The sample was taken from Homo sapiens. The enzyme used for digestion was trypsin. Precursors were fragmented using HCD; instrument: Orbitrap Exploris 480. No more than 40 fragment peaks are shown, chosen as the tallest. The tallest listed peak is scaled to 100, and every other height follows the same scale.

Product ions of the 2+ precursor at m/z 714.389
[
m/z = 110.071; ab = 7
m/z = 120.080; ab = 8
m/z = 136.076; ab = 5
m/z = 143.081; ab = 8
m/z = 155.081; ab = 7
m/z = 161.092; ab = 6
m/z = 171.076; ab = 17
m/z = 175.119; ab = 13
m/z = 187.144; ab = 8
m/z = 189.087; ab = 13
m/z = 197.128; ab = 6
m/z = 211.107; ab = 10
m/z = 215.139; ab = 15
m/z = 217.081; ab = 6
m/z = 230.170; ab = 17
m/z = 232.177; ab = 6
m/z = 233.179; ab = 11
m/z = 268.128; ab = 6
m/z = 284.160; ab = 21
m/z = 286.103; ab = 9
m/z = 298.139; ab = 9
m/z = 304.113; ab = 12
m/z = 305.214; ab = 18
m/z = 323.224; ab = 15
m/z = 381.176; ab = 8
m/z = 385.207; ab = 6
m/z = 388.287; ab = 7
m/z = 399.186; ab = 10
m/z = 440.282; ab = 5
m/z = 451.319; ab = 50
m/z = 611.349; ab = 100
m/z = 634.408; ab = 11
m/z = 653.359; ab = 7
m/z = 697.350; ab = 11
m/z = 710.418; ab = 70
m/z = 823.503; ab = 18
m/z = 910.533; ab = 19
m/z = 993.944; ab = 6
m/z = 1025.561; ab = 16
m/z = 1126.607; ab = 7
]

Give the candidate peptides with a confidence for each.
1. STLTDSLVC[Carbamidomethyl]K[TMTpro] [99%]

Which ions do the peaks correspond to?
161.09 (a2), 171.08 (b2-H2O), 187.14 (int(TL-CO)), 189.09 (b2), 197.13 (int(TL-H2O)), 215.14 (int(TL)), 217.08 (int(TD)), 284.16 (b3-H2O), 286.10 (int(TDS-H2O)), 304.11 (int(TDS)), 305.21 (cleaved tag), 385.21 (b4-H2O), 451.32 (y1), 611.35 (y2), 710.42 (y3), 823.50 (y4), 910.53 (y5), 1025.56 (y6), 1126.61 (y7)